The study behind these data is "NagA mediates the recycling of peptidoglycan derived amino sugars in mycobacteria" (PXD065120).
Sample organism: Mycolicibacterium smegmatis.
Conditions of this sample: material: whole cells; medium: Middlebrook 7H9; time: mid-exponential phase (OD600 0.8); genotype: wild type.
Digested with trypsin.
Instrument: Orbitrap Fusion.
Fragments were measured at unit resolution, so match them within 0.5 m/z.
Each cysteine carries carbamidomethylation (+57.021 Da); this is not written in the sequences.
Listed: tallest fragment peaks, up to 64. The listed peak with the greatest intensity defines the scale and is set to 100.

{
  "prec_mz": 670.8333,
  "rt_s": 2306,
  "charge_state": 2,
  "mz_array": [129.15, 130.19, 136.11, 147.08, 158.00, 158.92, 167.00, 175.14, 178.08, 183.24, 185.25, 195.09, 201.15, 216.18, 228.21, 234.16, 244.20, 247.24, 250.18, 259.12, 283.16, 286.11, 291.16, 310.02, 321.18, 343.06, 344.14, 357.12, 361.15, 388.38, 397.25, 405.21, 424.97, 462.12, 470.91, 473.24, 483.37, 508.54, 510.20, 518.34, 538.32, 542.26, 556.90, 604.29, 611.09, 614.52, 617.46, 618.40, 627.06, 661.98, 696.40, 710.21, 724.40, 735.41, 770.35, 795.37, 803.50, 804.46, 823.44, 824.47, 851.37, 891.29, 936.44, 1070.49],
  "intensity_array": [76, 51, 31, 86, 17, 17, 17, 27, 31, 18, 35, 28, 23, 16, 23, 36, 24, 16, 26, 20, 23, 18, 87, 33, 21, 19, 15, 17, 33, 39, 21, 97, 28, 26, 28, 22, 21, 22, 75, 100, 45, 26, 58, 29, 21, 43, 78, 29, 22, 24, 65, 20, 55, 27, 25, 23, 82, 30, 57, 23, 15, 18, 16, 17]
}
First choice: LDDGHWVINGSK - 99%
Mods: none
Calculated monoisotopic mass: 1339.6521 Da
Mass error: -0.0 ppm
Matched intensity: 49%
Cleavages seen: 10 of 11
Fragment annotation:
- 518.34: y5
- 405.21: y4
- 291.16: y3
- 147.08: y1
- 803.50: y7
- 617.46: y6
- 129.15: y1-H2O
- 556.90: y10²⁺
- 823.44: b7
- 724.40: b6
- 538.32: b5
- 614.52: y11²⁺
- 234.16: y2
- 804.46: y7+i
- 618.40: y6+i
- 470.91: y8²⁺
- 661.98: prec-H2O²⁺
- 201.15: a2
- 824.47: b7+i
- 936.44: b8
- 216.18: y2-H2O